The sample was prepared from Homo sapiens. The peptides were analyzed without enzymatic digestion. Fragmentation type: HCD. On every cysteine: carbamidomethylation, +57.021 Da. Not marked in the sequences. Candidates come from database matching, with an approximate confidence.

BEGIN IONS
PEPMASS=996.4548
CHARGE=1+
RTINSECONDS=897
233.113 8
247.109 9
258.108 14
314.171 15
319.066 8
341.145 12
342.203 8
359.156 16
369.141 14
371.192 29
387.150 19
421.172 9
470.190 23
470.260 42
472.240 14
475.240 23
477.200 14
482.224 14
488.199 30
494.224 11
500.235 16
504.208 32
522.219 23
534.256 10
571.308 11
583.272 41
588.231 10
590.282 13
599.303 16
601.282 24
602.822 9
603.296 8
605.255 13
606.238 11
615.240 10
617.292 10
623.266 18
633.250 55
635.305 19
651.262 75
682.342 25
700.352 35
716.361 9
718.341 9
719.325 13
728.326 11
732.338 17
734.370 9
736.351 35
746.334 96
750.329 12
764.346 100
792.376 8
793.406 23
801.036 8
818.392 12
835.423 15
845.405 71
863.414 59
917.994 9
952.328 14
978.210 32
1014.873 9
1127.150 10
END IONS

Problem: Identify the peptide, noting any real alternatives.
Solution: YTEGAELVD (prob. 99%)

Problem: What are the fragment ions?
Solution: y2 = 233.113 | internal EGA = 258.108 | internal AEL = 314.171 | internal ELV = 342.203 | internal TEGA = 359.156 | internal GAEL = 371.192 | internal EGAE = 387.150 | y4 = 475.240 | a5 = 494.224 | b5-H2O = 504.208 | b5 = 522.219 | y6 = 603.296 | a6 = 623.266 | b6-H2O = 633.250 | b6 = 651.262 | y7 = 732.338 | a7 = 736.351 | b7-H2O = 746.334 | b7 = 764.346 | a8 = 835.423 | b8-H2O = 845.405 | b8 = 863.414

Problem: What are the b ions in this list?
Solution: b5, b6, b7 and b8.